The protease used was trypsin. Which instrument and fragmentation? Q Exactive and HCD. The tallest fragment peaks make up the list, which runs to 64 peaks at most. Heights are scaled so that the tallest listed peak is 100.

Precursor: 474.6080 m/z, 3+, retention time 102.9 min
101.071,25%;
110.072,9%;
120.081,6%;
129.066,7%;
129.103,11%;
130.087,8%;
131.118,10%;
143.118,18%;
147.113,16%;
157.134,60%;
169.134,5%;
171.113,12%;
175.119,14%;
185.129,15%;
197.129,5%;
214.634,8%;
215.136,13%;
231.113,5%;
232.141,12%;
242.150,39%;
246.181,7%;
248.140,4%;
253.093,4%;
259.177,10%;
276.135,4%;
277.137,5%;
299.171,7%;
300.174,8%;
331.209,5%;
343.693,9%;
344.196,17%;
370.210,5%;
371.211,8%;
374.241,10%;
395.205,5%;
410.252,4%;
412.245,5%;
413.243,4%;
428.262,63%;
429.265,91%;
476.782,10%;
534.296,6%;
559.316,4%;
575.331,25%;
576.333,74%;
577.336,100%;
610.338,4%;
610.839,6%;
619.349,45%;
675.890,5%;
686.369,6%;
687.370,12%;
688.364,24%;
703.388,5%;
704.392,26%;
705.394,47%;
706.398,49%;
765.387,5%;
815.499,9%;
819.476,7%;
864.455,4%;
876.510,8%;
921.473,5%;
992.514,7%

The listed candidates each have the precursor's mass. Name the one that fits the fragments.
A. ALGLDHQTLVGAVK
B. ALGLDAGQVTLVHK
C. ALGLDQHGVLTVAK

Option A, ALGLDHQTLVGAVK.

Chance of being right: 0.99
Annotation: 147.11 is y1, 246.18 is y2, 374.24 is y4, 815.50 is y8, 476.78 is y9++, 534.30 is y10++, 619.35 is y12++, 675.89 is y13++, 185.13 is b2, 242.15 is b3, 129.10 is y1-H2O, 130.09 is y1-NH3, 610.34 is y12-H2O++, 610.84 is y12-NH3++, 157.13 is a2, 101.07 is imm Q, 110.07 is imm H